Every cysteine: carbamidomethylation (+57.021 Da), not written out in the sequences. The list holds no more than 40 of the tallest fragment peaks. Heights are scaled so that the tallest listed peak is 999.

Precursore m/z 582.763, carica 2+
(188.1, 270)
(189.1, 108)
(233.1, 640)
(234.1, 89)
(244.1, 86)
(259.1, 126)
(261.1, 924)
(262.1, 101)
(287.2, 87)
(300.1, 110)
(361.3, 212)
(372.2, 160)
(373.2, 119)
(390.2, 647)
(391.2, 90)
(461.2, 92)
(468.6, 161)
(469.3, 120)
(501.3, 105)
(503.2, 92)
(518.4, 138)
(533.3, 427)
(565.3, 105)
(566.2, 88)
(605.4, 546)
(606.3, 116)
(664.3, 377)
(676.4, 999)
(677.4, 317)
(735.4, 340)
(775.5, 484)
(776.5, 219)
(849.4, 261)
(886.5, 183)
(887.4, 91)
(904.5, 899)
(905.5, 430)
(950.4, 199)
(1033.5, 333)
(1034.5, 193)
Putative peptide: MEEVASQENK, secure, 99%
Matched intensity: 68%
Bond coverage: 6 of 9
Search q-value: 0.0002
What each peak is: y4 = 518.4 | y5 = 605.4 | y6 = 676.4 | y7 = 775.5 | y8 = 904.5 | y9 = 1033.5 | y4-NH3 = 501.3 | b3-H2O = 372.2 | a2 = 233.1 | a4 = 461.2 | y2-NH3 or b2-NH3 = 244.1 | b2 or y2 = 261.1 | y3 or b3 = 390.2 | y8-H2O or b8-H2O = 886.5 | y5 M+1 = 606.3 | y6 M+1 = 677.4 | y7 M+1 = 776.5 | y8 M+1 = 905.5 | y9 M+1 = 1034.5

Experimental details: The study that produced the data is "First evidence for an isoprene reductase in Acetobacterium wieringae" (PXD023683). Recorded for this sample: organism: enrichment culture (Acetobacterium wieringae and Comamonas sp.); material: cells; medium: H2/bicarbonate minimal medium; treatment: isoprene; time: 10 days. The protease here was trypsin. Tandem mass spectra were obtained on Orbitrap Fusion Lumos by means of HCD fragmentation. Fragment tolerance: 0.5 m/z.